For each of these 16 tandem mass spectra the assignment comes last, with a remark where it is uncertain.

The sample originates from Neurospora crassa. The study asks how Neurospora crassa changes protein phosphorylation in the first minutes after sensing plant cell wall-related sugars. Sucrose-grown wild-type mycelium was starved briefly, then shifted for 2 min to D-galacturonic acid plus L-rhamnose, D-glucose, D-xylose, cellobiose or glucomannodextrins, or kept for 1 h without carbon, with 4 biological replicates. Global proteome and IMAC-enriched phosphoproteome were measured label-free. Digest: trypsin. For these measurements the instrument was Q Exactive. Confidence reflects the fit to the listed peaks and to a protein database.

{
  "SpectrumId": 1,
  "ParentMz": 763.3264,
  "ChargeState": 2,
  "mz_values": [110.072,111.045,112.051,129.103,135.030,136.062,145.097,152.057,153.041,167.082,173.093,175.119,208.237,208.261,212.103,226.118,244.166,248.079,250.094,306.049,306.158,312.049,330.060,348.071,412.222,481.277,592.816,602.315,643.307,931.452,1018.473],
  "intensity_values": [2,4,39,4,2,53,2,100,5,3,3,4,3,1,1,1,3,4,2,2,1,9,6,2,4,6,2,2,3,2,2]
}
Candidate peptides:
1. AAS[+79.9663]PTSSNSTVHMR, medium, 80%
2. AASPT[+79.9663]SSNSTVHMR, very low, 10%
The peaks do not settle the modification site.
Protein: Nrm1 (NCU04927, Q7S3U0)
Protein's organism: Neurospora crassa
Peak labels (top candidate):
- 110.072: Imm-H
- 175.119: y1
- 212.103: b3-H3PO4
- 306.158: y2
- 643.307: y12-H3PO4++
- 931.452: y8
- 1018.473: y9

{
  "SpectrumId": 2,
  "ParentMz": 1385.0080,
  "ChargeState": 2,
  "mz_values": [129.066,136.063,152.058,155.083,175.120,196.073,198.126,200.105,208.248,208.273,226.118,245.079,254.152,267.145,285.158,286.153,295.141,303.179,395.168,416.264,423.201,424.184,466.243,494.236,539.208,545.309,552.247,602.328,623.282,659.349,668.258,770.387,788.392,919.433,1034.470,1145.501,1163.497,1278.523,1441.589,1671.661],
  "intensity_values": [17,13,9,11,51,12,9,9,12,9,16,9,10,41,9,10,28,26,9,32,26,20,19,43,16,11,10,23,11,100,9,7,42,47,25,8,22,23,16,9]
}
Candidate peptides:
1. GAASS[+79.9663]GVEDEDDDYDEDMEGGELQR, low, 55%
2. GAAS[+79.9663]SGVEDEDDDYDEDMEGGELQR, low, 40%
The peaks do not settle the modification site.
Protein: Wdr1p (NCU00650, Q7SI02)
Protein's organism: Neurospora crassa
Peak labels (top candidate):
- 129.066: b2
- 175.120: y1
- 200.105: b3
- 245.079: int ED
- 286.153: y2-NH3
- 303.179: y2
- 416.264: y3
- 545.309: y4
- 602.328: y5
- 659.349: y6
- 770.387: y7-H2O
- 788.392: y7
- 919.433: y8
- 1034.470: y9
- 1145.501: y10-H2O
- 1163.497: y10
- 1278.523: y11
- 1441.589: y12
- 1671.661: y14

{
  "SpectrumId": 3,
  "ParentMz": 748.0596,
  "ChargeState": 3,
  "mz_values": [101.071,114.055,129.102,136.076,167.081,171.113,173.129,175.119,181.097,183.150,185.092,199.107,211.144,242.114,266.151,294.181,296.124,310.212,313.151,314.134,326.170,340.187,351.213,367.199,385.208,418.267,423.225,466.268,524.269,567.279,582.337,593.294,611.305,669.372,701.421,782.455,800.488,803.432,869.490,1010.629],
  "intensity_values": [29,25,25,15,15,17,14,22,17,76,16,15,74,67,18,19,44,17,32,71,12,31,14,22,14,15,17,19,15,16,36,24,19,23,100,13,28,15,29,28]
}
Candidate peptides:
1. STT[+79.9663]PLEPIPTDPIVPSVTVAK, very low, 35%
2. S[+79.9663]TTPLEPIPTDPIVPSVTVAK, very low, 35%
3. ST[+79.9663]TPLEPIPTDPIVPSVTVAK, very low, 10%
4. STTPLEPIPT[+79.9663]DPIVPSVTVAK, very low, 10%
The peaks do not settle the modification site.
Protein: CAP-Gly domain-containing protein (NCU07400, Q7S1L4)
Protein's organism: Neurospora crassa
Peak labels (top candidate):
- 129.102: y1-H2O
- 351.213: y7++
- 418.267: y4
- 611.305: b6-H3PO4
- 701.421: y7
- 800.488: y8
- 1010.629: y10

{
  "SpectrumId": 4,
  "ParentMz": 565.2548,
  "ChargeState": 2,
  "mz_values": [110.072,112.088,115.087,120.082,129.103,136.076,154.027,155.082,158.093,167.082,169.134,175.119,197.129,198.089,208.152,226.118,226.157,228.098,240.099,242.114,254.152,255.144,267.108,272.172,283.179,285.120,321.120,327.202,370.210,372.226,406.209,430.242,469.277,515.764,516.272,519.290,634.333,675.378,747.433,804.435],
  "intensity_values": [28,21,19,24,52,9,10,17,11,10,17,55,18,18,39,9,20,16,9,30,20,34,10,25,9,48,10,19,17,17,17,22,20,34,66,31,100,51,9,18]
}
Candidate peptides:
1. SGT[+79.9663]GIGFSAPR, medium, 65%
2. S[+79.9663]GTGIGFSAPR, very low, 30%
The peaks do not settle the modification site.
Protein: Sodium/hydrogen exchanger (NCU00453, Q7RXZ1)
Protein's organism: Neurospora crassa
Peak labels (top candidate):
- 112.088: Imm-R-NH3
- 120.082: Imm-F
- 158.093: y1-NH3
- 175.119: y1
- 228.098: b3-H3PO4
- 255.144: y2-NH3
- 272.172: y2
- 285.120: b4-H3PO4
- 430.242: y4
- 516.272: precursor-H3PO4++
- 634.333: y6
- 804.435: y8

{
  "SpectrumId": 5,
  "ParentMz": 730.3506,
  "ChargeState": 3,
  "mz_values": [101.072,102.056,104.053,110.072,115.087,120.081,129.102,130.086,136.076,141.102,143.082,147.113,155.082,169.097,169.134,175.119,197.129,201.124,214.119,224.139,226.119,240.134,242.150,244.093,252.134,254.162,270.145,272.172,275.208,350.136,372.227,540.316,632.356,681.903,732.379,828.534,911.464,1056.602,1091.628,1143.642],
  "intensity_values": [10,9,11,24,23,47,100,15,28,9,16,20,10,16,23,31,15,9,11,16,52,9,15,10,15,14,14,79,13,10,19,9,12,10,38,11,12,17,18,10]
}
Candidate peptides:
1. S[+79.9663]TVYDALQDKDIQEEVKK, very low, 35%
2. ST[+79.9663]VYDALQDKDIQEEVKK, very low, 20%
The peaks do not settle the modification site.
Peak labels (top candidate):
- 101.072: Imm-Q
- 102.056: Imm-E
- 129.102: y1-H2O
- 130.086: y1-NH3
- 136.076: Imm-Y
- 147.113: y1
- 270.145: b3-H3PO4
- 275.208: y2
- 632.356: y5
- 911.464: y15++

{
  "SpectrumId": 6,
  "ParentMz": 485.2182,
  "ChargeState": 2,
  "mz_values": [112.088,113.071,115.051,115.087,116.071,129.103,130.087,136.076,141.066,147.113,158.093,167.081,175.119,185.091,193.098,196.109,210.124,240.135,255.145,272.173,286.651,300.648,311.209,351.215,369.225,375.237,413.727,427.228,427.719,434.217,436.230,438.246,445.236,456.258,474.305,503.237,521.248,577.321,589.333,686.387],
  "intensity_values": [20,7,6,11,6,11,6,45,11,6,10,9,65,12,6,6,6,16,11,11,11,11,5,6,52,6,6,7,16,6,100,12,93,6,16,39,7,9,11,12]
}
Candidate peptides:
1. GGYRS[+79.9663]PPR, high, 99%
Formula: C38H61N14O14P
Monoisotopic mass: 968.4229 Da
Precursor mass error: -1.1 ppm
Protein: Pre-mRNA splicing factor (NCU07069, Q7S6F4)
Protein's organism: Neurospora crassa
Peak labels:
- 112.088: Imm-R-NH3
- 115.051: b2
- 136.076: Imm-Y
- 158.093: y1-NH3
- 175.119: y1
- 255.145: y2-NH3
- 272.173: y2
- 300.648: b6-H3PO4++
- 351.215: y3-H2O
- 369.225: y3
- 434.217: b4
- 436.230: precursor-H3PO4++
- 438.246: y4-H3PO4
- 503.237: b5-H3PO4

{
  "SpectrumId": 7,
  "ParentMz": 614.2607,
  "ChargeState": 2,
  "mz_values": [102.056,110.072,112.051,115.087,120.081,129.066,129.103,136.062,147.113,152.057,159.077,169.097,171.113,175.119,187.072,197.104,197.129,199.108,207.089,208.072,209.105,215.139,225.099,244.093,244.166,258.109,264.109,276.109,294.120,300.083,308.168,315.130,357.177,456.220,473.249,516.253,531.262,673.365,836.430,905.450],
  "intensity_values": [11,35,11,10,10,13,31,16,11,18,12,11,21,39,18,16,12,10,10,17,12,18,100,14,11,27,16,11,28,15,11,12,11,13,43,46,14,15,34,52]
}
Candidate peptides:
1. SHS[+79.9663]YSLPGSGR, high, 99%
Formula: C48H75N16O20P
Monoisotopic mass: 1226.5081 Da
Precursor mass error: -1.0 ppm
Protein: Adenylate cyclase (cr-1, Q01631)
Protein's organism: Neurospora crassa
Peak labels:
- 110.072: Imm-H
- 175.119: y1
- 197.104: a2
- 207.089: b2-H2O
- 225.099: b2
- 294.120: b3-H3PO4
- 456.220: y5-NH3
- 473.249: y5
- 673.365: y7
- 836.430: y8
- 905.450: y9-H3PO4

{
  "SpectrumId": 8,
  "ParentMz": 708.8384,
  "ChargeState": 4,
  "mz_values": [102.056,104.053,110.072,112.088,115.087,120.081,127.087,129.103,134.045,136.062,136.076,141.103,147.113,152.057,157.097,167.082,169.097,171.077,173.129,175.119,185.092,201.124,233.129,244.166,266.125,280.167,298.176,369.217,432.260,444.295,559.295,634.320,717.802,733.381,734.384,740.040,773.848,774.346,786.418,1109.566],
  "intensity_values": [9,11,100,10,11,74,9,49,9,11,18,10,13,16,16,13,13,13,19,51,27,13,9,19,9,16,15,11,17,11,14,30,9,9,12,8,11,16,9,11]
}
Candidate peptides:
1. HQT[+79.9663]PQRTPNQPLSHAAAMNLAGQQR, low, 60%
2. HQTPQRT[+79.9663]PNQPLSHAAAMNLAGQQR, very low, 20%
3. HQTPQRTPNQPLS[+79.9663]HAAAMNLAGQQR, very low, 10%
The peaks do not settle the modification site.
Protein: Transcription initiation factor TFIID subunit 12 domain-containing protein (NCU02223, Q7S4H0)
Protein's organism: Neurospora crassa
Peak labels (top candidate):
- 104.053: Imm-M
- 110.072: Imm-H
- 112.088: Imm-R-NH3
- 175.119: y1
- 266.125: b2
- 280.167: int PLS-H2O
- 298.176: int PLS
- 559.295: y5
- 634.320: y12++
- 734.384: y14++
- 786.418: y7

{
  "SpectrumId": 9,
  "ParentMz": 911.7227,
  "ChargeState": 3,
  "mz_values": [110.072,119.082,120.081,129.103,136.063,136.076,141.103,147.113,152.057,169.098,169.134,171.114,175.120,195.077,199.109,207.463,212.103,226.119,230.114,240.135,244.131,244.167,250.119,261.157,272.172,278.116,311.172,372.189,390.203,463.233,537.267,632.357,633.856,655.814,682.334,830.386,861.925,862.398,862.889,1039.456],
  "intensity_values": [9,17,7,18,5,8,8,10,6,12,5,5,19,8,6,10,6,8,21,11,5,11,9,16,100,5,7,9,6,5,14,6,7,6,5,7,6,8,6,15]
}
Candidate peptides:
1. TQPAAANGNVDDTTDSQES[+79.9663]TLFENK, very low, 30%
2. TQPAAANGNVDDTTDS[+79.9663]QESTLFENK, very low, 10%
3. TQPAAANGNVDDTTDSQEST[+79.9663]LFENK, very low, 10%
The peaks do not settle the modification site.
Peak labels (top candidate):
- 120.081: Imm-F
- 129.103: y1-H2O
- 147.113: y1
- 212.103: b2-H2O
- 230.114: b2
- 240.135: int PAA
- 244.131: y2-NH3
- 261.157: y2
- 311.172: int PAAA
- 372.189: y3-H2O
- 390.203: y3
- 537.267: y4

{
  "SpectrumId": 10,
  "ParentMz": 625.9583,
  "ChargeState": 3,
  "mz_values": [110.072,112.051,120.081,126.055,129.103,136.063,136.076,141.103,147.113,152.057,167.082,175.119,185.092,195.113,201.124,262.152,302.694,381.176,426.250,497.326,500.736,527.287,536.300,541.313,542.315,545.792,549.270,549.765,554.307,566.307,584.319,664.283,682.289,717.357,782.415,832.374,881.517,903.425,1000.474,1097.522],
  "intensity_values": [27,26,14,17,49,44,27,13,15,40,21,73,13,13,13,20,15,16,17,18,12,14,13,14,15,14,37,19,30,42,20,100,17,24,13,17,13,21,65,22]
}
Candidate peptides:
1. RSS[+79.9663]LASPPPADENVAER, low, 50%
2. RS[+79.9663]SLASPPPADENVAER, low, 45%
The peaks do not settle the modification site.
Protein: Uncharacterized protein (NCU01722, V5INA4)
Protein's organism: Neurospora crassa
Peak labels (top candidate):
- 167.082: int SP-H2O
- 175.119: y1
- 185.092: int SP
- 195.113: int PP
- 381.176: b7-H2O++
- 426.250: b4-H3PO4
- 500.736: y9++
- 549.270: y10++
- 584.319: b6-H3PO4
- 664.283: b6-H2O
- 682.289: b6
- 717.357: y6
- 832.374: y7
- 903.425: y8
- 1000.474: y9
- 1097.522: y10

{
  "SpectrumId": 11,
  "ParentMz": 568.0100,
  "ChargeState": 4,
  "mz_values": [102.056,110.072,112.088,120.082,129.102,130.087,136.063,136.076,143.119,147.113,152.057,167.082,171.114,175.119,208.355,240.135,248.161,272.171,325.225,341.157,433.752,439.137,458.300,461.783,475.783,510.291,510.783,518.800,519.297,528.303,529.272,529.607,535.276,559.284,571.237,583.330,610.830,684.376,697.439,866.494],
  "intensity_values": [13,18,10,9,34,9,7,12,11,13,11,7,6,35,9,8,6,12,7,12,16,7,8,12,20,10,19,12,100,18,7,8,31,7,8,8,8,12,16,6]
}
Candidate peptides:
1. KEES[+79.9663]DVEEQAAEEEKPITK, low, 60%
Peak labels:
- 102.056: Imm-E
- 129.102: y1-H2O
- 130.087: y1-NH3
- 147.113: y1
- 240.135: b2-H2O
- 248.161: y2
- 458.300: y4
- 571.237: b5-H3PO4

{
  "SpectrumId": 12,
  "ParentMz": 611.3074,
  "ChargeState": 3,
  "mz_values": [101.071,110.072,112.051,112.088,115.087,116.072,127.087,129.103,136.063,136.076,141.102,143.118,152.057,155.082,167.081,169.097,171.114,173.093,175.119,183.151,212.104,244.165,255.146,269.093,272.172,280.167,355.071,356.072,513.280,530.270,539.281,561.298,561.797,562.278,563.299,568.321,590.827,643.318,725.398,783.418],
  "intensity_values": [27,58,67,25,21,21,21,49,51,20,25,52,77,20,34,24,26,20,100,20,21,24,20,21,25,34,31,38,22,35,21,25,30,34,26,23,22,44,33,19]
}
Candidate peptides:
1. AVNPATPIRSST[+79.9663]PSTPR, low, 45%
2. AVNPATPIRSS[+79.9663]TPSTPR, very low, 15%
3. AVNPATPIRSSTPS[+79.9663]TPR, very low, 10%
4. AVNPATPIRS[+79.9663]STPSTPR, very low, 10%
The peaks do not settle the modification site.
Peak labels (top candidate):
- 112.088: Imm-R-NH3
- 143.118: a2
- 171.114: b2
- 175.119: y1
- 255.146: y2-NH3
- 272.172: y2
- 539.281: b11-NH3++
- 590.827: y11-H3PO4++
- 725.398: y14-H3PO4++

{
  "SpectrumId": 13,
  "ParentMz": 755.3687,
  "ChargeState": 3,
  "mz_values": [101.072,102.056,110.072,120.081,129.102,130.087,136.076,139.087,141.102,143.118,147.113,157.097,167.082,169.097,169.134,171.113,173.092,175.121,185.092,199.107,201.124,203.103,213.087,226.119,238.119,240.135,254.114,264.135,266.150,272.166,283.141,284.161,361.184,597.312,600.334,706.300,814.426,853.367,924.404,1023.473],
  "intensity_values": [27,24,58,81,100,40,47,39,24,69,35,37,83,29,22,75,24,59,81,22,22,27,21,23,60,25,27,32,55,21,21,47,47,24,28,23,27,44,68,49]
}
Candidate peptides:
1. VATTS[+79.9663]PPPHATPVLQHQQM[+15.9949]K, low, 40%
2. VATT[+79.9663]SPPPHATPVLQHQQM[+15.9949]K, very low, 15%
The peaks do not settle the modification site.
Peak labels (top candidate):
- 101.072: Imm-Q
- 110.072: Imm-H
- 129.102: y1-H2O
- 130.087: y1-NH3
- 143.118: a2
- 147.113: y1
- 171.113: b2
- 814.426: y14++

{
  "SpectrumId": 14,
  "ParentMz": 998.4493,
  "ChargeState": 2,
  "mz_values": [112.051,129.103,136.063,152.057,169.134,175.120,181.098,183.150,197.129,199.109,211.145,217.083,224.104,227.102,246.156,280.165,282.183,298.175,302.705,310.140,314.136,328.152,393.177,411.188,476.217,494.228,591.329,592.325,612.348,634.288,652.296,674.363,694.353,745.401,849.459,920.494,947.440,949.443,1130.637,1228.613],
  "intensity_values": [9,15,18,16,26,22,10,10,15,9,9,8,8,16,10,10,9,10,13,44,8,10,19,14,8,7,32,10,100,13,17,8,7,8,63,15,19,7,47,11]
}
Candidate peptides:
1. AST[+79.9663]PETTPLAPAS[+79.9663]PPATAR, low, 45%
2. ASTPETT[+79.9663]PLAPAS[+79.9663]PPATAR, very low, 20%
3. AS[+79.9663]TPETTPLAPAS[+79.9663]PPATAR, very low, 15%
4. ASTPET[+79.9663]TPLAPAS[+79.9663]PPATAR, very low, 5%
The peaks do not settle the modification site.
Protein: Uncharacterized protein (NCU04742, Q7S6G4)
Protein's organism: Neurospora crassa
Peak labels (top candidate):
- 175.120: y1
- 181.098: int TP-H2O
- 183.150: int PL-CO
- 199.109: int TP
- 211.145: int PL
- 227.102: int PE
- 246.156: y2
- 282.183: int PLA
- 310.140: int PET-H2O
- 328.152: int PET
- 612.348: y6
- 849.459: y9-H3PO4
- 920.494: y10-H3PO4
- 947.440: y9
- 1130.637: y12-H3PO4
- 1228.613: y12

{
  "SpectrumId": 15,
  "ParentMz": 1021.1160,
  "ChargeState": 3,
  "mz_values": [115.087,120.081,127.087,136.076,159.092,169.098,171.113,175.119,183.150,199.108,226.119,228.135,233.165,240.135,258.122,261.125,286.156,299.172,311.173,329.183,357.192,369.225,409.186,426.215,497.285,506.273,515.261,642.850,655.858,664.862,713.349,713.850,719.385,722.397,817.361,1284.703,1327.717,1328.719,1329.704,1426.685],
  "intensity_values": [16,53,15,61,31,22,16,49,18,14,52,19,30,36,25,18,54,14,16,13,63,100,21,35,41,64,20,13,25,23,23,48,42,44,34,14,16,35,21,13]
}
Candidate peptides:
1. FLGDQGDSDHVAGGPSSSPQFSAPPSS[+79.9663]PPR, low, 45%
2. FLGDQGDSDHVAGGPSSSPQFSAPPS[+79.9663]SPPR, very low, 10%
The peaks do not settle the modification site.
Peak labels (top candidate):
- 120.081: Imm-F
- 175.119: y1
- 228.135: int VAG
- 233.165: a2
- 369.225: y3
- 409.186: y7++
- 719.385: y7-H3PO4
- 817.361: y7

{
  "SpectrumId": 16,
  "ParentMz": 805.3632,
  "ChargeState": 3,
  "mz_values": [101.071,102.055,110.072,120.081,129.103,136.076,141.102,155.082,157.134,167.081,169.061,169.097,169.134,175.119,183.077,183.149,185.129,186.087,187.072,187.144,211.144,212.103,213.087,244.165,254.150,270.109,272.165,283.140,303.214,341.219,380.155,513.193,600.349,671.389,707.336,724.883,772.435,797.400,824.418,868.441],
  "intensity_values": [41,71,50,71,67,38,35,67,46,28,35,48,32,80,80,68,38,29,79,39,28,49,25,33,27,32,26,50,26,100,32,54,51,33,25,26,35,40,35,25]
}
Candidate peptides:
1. [+42.0106]-S[+79.9663]ASQDPIPANGGSIEENLDHLK, low, 45%
2. [+42.0106]-SAS[+79.9663]QDPIPANGGSIEENLDHLK, very low, 15%
The peaks do not settle the modification site.
Peak labels (top candidate):
- 101.071: Imm-Q
- 102.055: Imm-E
- 110.072: Imm-H
- 129.103: y1-H2O
- 183.077: b2-H3PO4
- 270.109: b3-H3PO4
- 513.193: b5-H3PO4
- 797.400: y15++
- 868.441: y7